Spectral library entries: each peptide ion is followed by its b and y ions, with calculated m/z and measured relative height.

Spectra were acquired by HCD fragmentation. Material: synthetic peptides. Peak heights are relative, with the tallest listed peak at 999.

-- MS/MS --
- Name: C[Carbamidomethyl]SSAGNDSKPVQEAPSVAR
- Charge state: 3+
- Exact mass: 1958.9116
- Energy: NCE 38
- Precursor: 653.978
175.119 [145] <y1>
246.156 [54] <y2>
248.070 [275] <b2>
265.158 [61] <y5++>
335.102 [86] <b3>
345.224 [15] <y3>
432.257 [59] <y4>
527.288 [47] <y10++>
529.309 [394] <y5>
591.336 [64] <y11++>
600.346 [284] <y6>
634.852 [48] <y12++>
729.389 [205] <y7>
777.897 [36] <y15++>
813.416 [39] <y16++>
856.932 [54] <y17++>
857.448 [275] <y8>
956.516 [90] <y9>
1053.569 [999] <y10>
1181.664 [27] <y11>
1268.696 [26] <y12>

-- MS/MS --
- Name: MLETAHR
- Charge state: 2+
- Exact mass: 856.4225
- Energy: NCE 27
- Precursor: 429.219
175.119 [162] <y1>
245.132 [271] <b2>
307.156 [25] <y5++>
312.178 [28] <y2>
363.698 [130] <y6++>
383.215 [110] <y3>
484.263 [390] <y4>
613.305 [999] <y5>
726.389 [340] <y6>

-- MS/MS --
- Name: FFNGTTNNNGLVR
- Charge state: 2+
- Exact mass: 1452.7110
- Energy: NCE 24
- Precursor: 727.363
175.119 [438] <y1>
274.187 [279] <y2>
295.144 [776] <b2>
387.271 [82] <y3>
409.187 [390] <b3>
444.238 [17] <y8++>
444.293 [252] <y4>
466.208 [159] <b4>
494.762 [46] <y9++>
523.273 [49] <y10++>
558.336 [252] <y5>
567.256 [132] <b5>
580.294 [992] <y11++>
653.829 [312] <y12++>
668.304 [45] <b6>
672.379 [339] <y6>
782.347 [35] <b7>
786.422 [579] <y7>
887.469 [999] <y8>
896.390 [30] <b8>
988.517 [373] <y9>
1010.433 [28] <b9>
1045.538 [825] <y10>
1067.454 [9] <b10>
1159.581 [876] <y11>
1180.538 [18] <b11>
1279.607 [37] <b12>
1306.650 [22] <y12>

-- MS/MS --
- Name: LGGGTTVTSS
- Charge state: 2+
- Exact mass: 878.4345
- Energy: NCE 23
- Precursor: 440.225
106.050 [79] <y1>
171.113 [999] <b2>
193.082 [372] <y2>
228.134 [254] <b3>
294.130 [383] <y3>
386.203 [149] <b5>
487.251 [142] <b6>
586.320 [393] <b7>
687.367 [250] <b8>
709.336 [267] <y8>
766.358 [481] <y9>

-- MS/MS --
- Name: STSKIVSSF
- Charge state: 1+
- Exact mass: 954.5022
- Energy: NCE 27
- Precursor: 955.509
340.150 [17] <y3>
404.214 [294] <b4>
517.298 [999] <b5>
552.303 [29] <y5>
616.366 [899] <b6>
680.398 [63] <y6>
703.398 [291] <b7>
767.430 [79] <y7>
790.430 [190] <b8>

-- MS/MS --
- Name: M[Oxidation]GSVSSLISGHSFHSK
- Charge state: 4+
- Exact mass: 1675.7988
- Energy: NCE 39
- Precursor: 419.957
147.113 [564] <y1>
205.064 [999] <b2>
234.145 [555] <y2>
292.096 [327] <b3>
371.204 [351] <y3>
371.685 [370] <y6++>
400.196 [99] <y7++>
443.712 [556] <y8++>
500.254 [188] <y9++>
518.272 [171] <y4>
605.304 [566] <y5>
742.363 [98] <y6>
799.385 [151] <y7>
886.417 [358] <y8>